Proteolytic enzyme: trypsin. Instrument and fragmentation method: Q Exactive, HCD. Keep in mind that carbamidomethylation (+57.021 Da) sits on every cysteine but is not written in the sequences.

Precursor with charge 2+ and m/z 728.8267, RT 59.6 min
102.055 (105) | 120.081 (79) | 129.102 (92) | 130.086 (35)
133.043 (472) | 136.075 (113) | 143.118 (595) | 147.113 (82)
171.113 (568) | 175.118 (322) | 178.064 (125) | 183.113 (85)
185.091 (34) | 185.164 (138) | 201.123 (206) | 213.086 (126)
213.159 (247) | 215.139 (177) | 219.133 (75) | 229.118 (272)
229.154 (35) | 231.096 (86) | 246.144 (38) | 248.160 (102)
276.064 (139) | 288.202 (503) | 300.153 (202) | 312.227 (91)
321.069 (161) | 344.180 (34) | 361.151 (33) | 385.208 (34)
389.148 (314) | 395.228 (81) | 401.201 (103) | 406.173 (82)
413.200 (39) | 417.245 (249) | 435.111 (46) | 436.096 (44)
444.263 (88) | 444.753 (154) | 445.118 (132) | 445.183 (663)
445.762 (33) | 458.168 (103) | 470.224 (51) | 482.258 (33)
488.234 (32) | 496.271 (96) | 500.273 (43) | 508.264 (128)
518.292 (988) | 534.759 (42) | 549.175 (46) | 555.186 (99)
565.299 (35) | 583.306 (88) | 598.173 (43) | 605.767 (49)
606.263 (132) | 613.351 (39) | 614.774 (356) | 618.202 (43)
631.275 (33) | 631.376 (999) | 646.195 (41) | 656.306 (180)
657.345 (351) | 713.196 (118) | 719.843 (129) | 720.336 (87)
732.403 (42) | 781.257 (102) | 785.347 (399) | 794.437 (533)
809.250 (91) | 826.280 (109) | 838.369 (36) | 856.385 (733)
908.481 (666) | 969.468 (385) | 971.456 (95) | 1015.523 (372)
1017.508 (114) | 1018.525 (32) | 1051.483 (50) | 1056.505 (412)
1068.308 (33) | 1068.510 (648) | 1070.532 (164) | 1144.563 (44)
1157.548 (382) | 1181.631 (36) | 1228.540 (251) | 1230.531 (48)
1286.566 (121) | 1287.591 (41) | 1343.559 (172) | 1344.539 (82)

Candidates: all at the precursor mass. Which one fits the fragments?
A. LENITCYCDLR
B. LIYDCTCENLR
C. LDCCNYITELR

Answer: C

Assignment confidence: very likely, 90%
Peaks accounted for:
- 102.055: Imm-E
- 133.043: Imm-C(cam)
- 136.075: Imm-Y
- 175.118: y1
- 201.123: a2
- 229.118: b2
- 288.202: y2
- 344.180: internal ITE
- 361.151: a3
- 389.148: b3
- 417.245: y3
- 435.111: internal CCN
- 436.096: internal DCC
- 518.292: y4
- 534.759: y8++
- 549.175: b4
- 598.173: internal CCNY
- 605.767: y9-H2O++
- 606.263: y9-NH3++
- 614.774: y9++
- 631.376: y5
- 646.195: b5-NH3
- 794.437: y6
- 809.250: b6-NH3
- 826.280: b6
- 908.481: y7
- 1051.483: y8-NH3
- 1068.510: y8
- 1228.540: y9
- 1343.559: y10